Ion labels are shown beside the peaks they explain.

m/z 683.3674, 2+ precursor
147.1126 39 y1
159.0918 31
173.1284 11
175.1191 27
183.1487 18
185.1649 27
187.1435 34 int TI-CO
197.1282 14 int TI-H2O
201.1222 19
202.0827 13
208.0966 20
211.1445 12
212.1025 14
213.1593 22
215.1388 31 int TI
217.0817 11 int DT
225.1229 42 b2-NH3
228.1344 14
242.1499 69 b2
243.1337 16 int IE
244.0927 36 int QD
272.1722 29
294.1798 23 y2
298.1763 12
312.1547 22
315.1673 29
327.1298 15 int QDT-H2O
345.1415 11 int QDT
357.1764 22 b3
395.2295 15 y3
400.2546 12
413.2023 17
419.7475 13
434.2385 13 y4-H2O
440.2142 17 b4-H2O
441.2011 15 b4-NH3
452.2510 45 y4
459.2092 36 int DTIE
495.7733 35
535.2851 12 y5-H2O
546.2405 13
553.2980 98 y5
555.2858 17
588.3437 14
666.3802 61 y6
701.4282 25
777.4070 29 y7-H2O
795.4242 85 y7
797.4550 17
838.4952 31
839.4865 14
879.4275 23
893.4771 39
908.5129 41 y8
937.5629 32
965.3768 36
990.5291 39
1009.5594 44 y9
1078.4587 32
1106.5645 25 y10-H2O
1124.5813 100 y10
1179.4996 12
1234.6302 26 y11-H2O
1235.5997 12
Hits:
  IQDTIEITGTFK, 99%
Elemental formula: C61H100N14O21
Theoretical neutral mass: 1364.7187 Da
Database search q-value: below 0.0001
Protein's organism: Homo sapiens
Observed mass: 1364.720 Da

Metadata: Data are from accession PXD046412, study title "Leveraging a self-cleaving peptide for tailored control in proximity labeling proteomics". Sample origin: Homo sapiens. The sample was digested using trypsin. Acquisition was done on Q Exactive HF. Fragment m/z values are singly charged equivalents where a charge could be assigned, and as recorded otherwise.